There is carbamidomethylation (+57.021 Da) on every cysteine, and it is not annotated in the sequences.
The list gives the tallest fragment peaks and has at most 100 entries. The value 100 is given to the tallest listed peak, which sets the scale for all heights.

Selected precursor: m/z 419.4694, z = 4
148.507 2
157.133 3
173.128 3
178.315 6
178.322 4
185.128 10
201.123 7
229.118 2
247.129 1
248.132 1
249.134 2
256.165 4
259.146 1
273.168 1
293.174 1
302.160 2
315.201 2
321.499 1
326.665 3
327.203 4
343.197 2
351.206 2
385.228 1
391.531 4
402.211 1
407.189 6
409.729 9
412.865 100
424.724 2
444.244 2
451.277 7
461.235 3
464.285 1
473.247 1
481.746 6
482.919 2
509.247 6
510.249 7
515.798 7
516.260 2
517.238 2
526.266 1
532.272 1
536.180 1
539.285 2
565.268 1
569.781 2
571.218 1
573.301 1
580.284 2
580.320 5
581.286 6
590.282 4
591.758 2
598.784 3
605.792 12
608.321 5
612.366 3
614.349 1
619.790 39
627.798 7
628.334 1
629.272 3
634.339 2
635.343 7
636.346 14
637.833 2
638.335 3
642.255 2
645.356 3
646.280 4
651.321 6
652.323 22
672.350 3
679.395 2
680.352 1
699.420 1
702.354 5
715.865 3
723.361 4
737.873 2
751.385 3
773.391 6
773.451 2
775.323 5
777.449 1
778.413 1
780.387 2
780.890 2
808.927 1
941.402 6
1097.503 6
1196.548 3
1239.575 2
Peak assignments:
| m/z | ion |
|---|---|
| 680.352 | y12^2 |
| 482.919 | y13^3 |
| 273.168 | z3 |
| 402.211 | z4 |
| 517.238 | z5 |
| 646.280 | z6 |
| 775.323 | z7 |
| 516.260 | z9^2 |
| 608.321 | z11^2 |
| 672.350 | z12^2 |
| 715.865 | z13^2 |
| 780.387 | z14^2 |
| 229.118 | b2 |
| 628.334 | b6 |
| 510.249 | b14^3 |
| 461.235 | c4 |
| 532.272 | c5 |
| 645.356 | c6 |
| 773.451 | c7 |
| 451.277 | c8^2 |
| 515.798 | c9^2 |
| 580.320 | c10^2 |
| 637.833 | c11^2 |
| 702.354 | c12^2 |
| 737.873 | c13^2 |
| 773.391 | c14^2 |
| 201.123 | a2 |
| 638.335 | c11^2 13C |
| 780.890 | z14^2 13C |
Best hit: VESQALKKEEDEAAK, probability 99%
PTMs: none | Chemical formula: C70H119N19O28 | Calculated monoisotopic mass: 1673.8472 Da | Intensity explained: 21% | Measured neutral mass: 1673.848 Da

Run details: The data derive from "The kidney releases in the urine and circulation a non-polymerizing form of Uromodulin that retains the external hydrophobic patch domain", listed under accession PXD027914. Experimental condition: organism: Homo sapiens; method: Orbitrap Fusion Lumos, trypsin digest, EThcD. Digestion enzyme: trypsin. The technique used to fragment the peptides was EThcD.